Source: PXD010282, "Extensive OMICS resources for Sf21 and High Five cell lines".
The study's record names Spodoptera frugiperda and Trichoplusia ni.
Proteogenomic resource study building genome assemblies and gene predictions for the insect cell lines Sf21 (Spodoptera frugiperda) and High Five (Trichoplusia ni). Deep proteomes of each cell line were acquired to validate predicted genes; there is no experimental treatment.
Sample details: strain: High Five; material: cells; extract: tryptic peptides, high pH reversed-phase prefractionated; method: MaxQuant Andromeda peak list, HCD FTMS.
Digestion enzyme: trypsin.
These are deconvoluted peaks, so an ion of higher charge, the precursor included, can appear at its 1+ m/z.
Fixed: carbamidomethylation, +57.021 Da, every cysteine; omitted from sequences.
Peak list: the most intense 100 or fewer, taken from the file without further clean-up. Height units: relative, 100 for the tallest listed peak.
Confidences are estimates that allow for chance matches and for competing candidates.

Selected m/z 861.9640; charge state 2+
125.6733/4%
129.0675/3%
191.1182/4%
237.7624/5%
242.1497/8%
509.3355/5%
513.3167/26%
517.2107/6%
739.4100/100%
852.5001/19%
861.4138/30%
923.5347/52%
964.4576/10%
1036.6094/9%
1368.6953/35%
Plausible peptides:
* GAIIGDCIAIPEPQLR (almost certain, 99%)
Mods: only the fixed ones | Cleavages seen: 8 of 15 | Observed mass: 1721.913 Da
Assigned peaks: 129.0675 [b2], 242.1497 [b3], 513.3167 [y4], 739.4100 [y6], 852.5001 [y7], 923.5347 [y8], 1036.6094 [y9], 1368.6953 [y12]